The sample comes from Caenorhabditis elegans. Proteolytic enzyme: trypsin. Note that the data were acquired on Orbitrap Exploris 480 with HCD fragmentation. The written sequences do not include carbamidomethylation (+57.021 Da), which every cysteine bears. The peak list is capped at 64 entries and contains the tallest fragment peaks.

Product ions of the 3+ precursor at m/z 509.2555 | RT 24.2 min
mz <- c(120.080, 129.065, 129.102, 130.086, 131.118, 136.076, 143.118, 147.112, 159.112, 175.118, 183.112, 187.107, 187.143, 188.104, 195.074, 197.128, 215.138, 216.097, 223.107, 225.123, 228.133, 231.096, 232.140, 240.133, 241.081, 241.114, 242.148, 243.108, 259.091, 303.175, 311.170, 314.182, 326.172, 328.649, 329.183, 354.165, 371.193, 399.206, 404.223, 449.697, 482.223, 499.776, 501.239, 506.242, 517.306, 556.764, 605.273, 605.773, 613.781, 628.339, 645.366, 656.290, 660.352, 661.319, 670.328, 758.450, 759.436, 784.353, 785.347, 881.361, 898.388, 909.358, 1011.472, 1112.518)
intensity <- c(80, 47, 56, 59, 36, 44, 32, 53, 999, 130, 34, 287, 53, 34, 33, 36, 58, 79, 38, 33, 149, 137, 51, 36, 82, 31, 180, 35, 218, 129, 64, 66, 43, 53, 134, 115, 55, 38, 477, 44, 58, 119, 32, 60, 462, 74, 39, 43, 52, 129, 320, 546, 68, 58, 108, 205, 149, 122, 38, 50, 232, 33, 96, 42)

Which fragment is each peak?
175.118 [y1], 399.206 [y3], 656.290 [y5], 328.649 [y5(2+)], 784.353 [y6], 898.388 [y7], 449.697 [y7(2+)], 1011.472 [y8], 506.242 [y8(2+)], 1112.518 [y9], 556.764 [y9(2+)], 613.781 [y10(2+)], 670.328 [y11(2+)], 187.107 [b2], 881.361 [y7-17], 605.273 [y10-17(2+)], 661.319 [y11-18(2+)], 159.112 [a2], 187.143 [int. TL-28], 197.128 [int. TL-18], 215.138 [int. TL], 216.097 [int. NT], 228.133 [int. LN], 243.108 [int. NQ], 605.773 [y10-17(2+) 13C]

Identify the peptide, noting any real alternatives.
SVLNTLNQPCSHR
How sure: confident

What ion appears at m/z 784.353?
Peak m/z 784.353 -> y6: the last 6 residues (QPCSHR), charge 1+.

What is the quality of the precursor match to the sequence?
Referenced to the computed m/z of 509.2562, the error is -1.3 ppm.